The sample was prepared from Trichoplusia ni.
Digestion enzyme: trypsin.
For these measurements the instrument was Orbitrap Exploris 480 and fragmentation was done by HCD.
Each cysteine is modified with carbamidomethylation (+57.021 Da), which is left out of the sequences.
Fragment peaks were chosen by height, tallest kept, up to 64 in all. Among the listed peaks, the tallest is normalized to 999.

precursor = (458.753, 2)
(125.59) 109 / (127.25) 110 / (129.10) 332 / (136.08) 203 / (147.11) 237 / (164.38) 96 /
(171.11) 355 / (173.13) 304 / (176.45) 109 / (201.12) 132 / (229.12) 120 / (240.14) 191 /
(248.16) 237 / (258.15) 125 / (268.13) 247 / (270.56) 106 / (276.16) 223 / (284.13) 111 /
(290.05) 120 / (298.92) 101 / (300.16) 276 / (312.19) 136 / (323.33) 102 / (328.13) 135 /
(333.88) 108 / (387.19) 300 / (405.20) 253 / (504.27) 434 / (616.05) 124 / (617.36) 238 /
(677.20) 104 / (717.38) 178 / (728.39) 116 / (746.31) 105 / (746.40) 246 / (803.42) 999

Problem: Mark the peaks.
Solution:
129.10,y1-H2O
147.11,y1
171.11,b2
201.12,internal VE-CO
229.12,internal VE
258.15,y2-H2O
276.16,y2
300.16,b3
387.19,y3-H2O
405.20,y3
504.27,y4
617.36,y5
728.39,y6-H2O
746.40,y6
803.42,y7

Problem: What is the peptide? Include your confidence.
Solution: LGEIVEEK (99%)

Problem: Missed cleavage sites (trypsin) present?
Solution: The peptide contains none.

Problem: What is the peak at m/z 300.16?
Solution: The peak at m/z 300.16 comes from b3, that is, the first 3 residues (LGE), charge 1+.

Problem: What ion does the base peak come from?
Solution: m/z 803.42 is labelled y7, which refers to the last 7 residues (GEIVEEK), charge 1+.

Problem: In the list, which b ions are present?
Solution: b2 and b3.